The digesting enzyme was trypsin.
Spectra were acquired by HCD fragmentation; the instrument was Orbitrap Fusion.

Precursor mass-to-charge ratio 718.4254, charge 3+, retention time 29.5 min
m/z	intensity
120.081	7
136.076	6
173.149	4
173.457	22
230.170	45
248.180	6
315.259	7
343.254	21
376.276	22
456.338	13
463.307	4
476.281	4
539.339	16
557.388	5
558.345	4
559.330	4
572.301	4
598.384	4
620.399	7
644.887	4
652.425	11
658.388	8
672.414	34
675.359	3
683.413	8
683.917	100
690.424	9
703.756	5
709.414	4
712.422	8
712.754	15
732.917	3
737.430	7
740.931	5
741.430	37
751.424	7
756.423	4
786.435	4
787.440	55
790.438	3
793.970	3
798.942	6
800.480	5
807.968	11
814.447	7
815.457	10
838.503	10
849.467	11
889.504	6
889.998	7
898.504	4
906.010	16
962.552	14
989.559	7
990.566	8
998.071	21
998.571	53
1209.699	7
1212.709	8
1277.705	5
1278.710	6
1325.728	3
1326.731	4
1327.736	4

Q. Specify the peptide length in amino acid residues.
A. 12 amino acid residues.

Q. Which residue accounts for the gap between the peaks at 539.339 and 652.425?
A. Peak-to-peak difference 113.086; matches leucine or isoleucine (L/I), residue mass 113.084.

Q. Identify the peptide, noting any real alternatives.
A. (+229.16)-LLTDDGNK(+229.16)WLYK(+229.16) [99%]

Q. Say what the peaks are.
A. immonium Y (136.076) | cleaved tag (230.170) | a1 (315.259) | b1 (343.254) | y1 (376.276) | b2 (456.338) | y2 (539.339) | b3 (557.388) | y5++ (598.384) | y3 (652.425) | b8++ (658.388) | b4 (672.414) | y7++ (683.917) | p-H2O+++ (712.422) | p-NH3+++ (712.754) | y8-NH3++ (732.917) | y8++ (741.430) | b9++ (751.424) | b5 (787.440) | y9-NH3++ (790.438) | y9++ (798.942) | b10++ (807.968) | y4 (838.503) | y10++ (849.467) | b11++ (889.504) | b11++ isotope (889.998) | y11++ (906.010)

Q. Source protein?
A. 26S proteasome non-ATPase regulatory subunit 2 (PSMD2, Q13200), residues 390 to 401.